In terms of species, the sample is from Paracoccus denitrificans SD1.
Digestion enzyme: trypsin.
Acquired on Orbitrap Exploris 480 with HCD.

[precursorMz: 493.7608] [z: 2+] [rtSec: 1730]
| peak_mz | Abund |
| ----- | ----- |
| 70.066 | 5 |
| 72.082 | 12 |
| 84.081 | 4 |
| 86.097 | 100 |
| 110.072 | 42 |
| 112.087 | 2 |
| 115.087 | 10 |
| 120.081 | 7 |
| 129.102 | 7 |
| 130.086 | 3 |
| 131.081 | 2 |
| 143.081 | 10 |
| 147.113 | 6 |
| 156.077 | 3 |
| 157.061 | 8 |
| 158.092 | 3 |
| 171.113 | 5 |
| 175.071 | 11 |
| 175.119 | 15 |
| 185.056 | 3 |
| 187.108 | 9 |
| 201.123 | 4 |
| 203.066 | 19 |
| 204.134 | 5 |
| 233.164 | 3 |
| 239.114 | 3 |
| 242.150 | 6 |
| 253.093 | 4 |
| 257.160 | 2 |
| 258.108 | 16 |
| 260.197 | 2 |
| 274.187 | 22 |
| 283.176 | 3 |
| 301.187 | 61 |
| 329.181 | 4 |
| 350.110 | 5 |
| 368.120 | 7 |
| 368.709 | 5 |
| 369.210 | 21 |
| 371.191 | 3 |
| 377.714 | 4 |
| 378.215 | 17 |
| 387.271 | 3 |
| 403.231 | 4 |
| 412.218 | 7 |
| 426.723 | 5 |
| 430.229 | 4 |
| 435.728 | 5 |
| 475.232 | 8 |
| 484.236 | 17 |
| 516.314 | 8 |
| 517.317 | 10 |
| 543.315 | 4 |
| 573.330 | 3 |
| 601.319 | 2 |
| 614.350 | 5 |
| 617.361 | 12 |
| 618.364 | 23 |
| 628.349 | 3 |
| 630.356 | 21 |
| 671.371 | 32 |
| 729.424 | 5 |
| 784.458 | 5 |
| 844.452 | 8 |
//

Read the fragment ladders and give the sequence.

At charge 2+, a precursor m/z of 493.7608 gives a neutral mass of 985.507 Da.

y series, C-terminal residue first, counted from water plus a proton (19.018):
y1 147.113: +128.095 = K
y2 204.134: +57.021 = G
y3 301.187: +97.053 = P
y4 430.229: +129.042 = E
y5 543.315: +113.086 = L/I
y6 614.350: +71.035 = A
y7 671.371: +57.021 = G
y8 784.458: +113.087 = L/I
From the last y ion up to MH+: 202.06 = a gap consistent with D + S

So far the sequence reads [gap 202.06]LGALEPGK, with masses in place of the unread parts. Each L may be isoleucine.

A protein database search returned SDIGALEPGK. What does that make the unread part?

Gap 202.06 -> SD (202.059)
Calculated mass 985.508 Da; observed 985.507 Da.

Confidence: 99%
Explained peaks: imm(P) = 70.066, imm(K-NH3) = 84.081, imm(L/I) = 86.097, y1-H2O = 129.102, y1-NH3 = 130.086, y1 = 147.113, int(IG) = 171.113, a2 = 175.071, b2-H2O = 185.056, y2-NH3 = 187.108, b2 = 203.066, y2 = 204.134, int(IGA) = 242.150, y3-H2O = 283.176, y3 = 301.187, int(GALE) = 371.191, y4-H2O = 412.218, y4 = 430.229, y5 = 543.315, y6 = 614.350, y7 = 671.371, y8 = 784.458
Likely also present: AADVGADIVR (2+, m/z 493.77): b2 = 143.081, y1 = 175.119, b3 = 258.108, y2 = 274.187, y3 = 387.271, y6 = 630.356, y7 = 729.424, y8 = 844.452